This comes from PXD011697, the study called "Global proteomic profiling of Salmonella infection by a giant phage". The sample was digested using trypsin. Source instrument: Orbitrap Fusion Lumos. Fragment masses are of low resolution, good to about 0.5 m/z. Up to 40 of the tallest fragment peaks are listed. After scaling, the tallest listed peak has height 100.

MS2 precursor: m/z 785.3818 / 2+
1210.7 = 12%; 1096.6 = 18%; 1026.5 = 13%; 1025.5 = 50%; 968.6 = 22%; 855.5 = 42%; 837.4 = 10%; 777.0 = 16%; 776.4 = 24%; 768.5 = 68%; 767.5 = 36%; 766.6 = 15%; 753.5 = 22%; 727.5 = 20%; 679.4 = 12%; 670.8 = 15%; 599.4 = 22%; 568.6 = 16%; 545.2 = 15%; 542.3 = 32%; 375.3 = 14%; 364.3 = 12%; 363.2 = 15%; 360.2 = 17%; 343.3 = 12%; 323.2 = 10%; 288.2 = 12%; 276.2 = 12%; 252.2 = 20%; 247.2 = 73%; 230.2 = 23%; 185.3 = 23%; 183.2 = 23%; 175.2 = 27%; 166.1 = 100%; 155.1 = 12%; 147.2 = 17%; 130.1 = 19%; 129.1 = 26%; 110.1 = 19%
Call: VM[+15.9949]LNAGLSPEHEEK (99%)
Share of listed intensity explained: 51% | Cleavages seen: 10 of 13 | Measured neutral mass: 1568.749 Da
Assigned peaks: Imm-H (110.1); y1-H2O (129.1); y1 (147.2); b2-NH3 (230.2); b2 (247.2); y2 (276.2); b3 (360.2); y4 (542.3); b5 (545.2); y6 (768.5); prec-H2O++ (776.4); y7-H2O (837.4); y7 (855.5); y8 (968.6); y9 (1025.5); y9 M+1 (1026.5); y10 (1096.6); y11 (1210.7)